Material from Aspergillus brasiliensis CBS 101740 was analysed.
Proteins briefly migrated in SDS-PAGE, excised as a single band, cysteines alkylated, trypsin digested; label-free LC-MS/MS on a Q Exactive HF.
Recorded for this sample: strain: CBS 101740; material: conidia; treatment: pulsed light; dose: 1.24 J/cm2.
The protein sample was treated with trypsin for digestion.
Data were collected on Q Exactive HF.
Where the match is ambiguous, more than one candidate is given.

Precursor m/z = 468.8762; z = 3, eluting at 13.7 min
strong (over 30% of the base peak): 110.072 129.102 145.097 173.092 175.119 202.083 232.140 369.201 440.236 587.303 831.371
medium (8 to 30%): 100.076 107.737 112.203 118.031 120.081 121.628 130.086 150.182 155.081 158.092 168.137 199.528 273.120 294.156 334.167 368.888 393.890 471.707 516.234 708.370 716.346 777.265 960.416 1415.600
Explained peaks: H immonium (110.072), F immonium (120.081), a2+ (145.097), b2-H2O+ (155.081), y1-NH3+ (158.092), b2+ (173.092), y1+ (175.119), int(SN) (202.083), y2+ (232.140), int(SNA) (273.120), y5++ (294.156), y3+ (369.201), y4+ (440.236), y8-H2O++ (471.707), y9++ (516.234), y5+ (587.303), y6+ (716.346), y7+ (831.371), y8+ (960.416)
Peptide: ATSNAEDEFAHGR, probability 0.99
Modifications: none
Formula: C57H85N19O23
Theoretical neutral mass: 1403.6066 Da
Matched intensity: 65%
Bond coverage: 10 of 12
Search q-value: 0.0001
Taxon: Aspergillus brasiliensis
Observed mass: 1403.607 Da